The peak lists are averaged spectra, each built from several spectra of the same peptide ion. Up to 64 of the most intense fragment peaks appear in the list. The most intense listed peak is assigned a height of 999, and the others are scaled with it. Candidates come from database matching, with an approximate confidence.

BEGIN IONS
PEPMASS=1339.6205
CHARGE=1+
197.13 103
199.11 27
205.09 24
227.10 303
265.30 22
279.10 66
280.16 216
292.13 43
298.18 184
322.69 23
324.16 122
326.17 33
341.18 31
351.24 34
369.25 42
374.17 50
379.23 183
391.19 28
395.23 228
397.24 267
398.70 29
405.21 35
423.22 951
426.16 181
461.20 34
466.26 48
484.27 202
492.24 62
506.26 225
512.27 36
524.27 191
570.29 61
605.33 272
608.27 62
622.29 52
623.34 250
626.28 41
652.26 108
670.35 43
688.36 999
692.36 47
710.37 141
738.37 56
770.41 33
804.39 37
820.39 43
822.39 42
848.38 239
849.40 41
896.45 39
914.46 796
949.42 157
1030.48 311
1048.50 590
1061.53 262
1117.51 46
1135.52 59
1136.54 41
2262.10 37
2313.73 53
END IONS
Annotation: 197.13 = internal PV; 199.11 = internal PE-CO; 205.09 = y1; 227.10 = internal PE; 279.10 = b2; 280.16 = internal PVT-H2O; 292.13 = y2; 298.18 = internal PVT; 324.16 = internal PEP; 326.17 = internal EPV; 374.17 = internal FPE; 391.19 = y3; 397.24 = internal PVTV; 423.22 = internal PEPV; 426.16 = b3; 484.27 = internal PVTVS; 492.24 = y4; 524.27 = internal PEPVT; 623.34 = internal PEPVTV; 652.26 = b5; 670.35 = y6-H2O; 688.36 = y6; 820.39 = a7; 848.38 = b7; 896.45 = y8-H2O; 914.46 = y8; 949.42 = b8; 1030.48 = b9-H2O; 1048.50 = b9; 1061.53 = y9; 1117.51 = b10-H2O; 1135.52 = b10; 1136.54 = b10 M+1
Top hit: DYFPEPVTVSW
ID confidence: almost certain
Monoisotopic mass: 1338.6132 Da | Residues the ladder does not order: D1-Y2, P4-E5, P6-V7

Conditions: MS/MS fragmentation: HCD.